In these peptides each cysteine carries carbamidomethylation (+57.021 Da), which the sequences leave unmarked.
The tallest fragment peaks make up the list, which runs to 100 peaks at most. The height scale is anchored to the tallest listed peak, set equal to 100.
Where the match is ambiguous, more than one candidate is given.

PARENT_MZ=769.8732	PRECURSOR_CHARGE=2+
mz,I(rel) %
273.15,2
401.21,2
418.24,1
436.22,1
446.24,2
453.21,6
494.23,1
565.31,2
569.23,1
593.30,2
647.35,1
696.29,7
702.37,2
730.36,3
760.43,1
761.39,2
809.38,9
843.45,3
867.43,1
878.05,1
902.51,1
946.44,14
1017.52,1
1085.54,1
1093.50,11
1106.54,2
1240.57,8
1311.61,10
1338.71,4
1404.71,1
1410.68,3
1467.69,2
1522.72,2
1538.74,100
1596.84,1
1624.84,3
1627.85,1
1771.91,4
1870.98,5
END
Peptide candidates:
- AGVAFFHLQDYDR (confidence 99%)
Modified residues: none; Chemical formula: C71H99N19O20; Precursor error: +0.3 ppm; Matched intensity: 82%; Bond coverage: 9 of 12; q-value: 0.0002; Organism: Mus musculus; Observed mass: 1537.732 Da; Order not fixed by the main ion series: Q9-D10, Y11-R13
Annotated peaks:
mz,ion
453.21,y3
696.29,y5
809.38,y6
946.44,y7
1093.50,y8
1240.57,y9
1311.61,y10
1410.68,y11
1467.69,y12
446.24,b5
593.30,b6
730.36,b7
843.45,b8
418.24,a5
565.31,a6
702.37,a7
1538.74,precursor
494.23,int. HLQD

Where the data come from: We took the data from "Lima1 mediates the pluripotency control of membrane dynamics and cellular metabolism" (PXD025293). The sample originates from Mus musculus. Recorded for this sample: treatment: proximity-dependent biotinylation of Lima1 interactors; extract: anti-biotin antibody enrichment of biotinylated peptides. Proteins were digested with trypsin. The data come from timsTOF Pro. Fragments with a clear isotope pattern were recalculated as singly charged ions.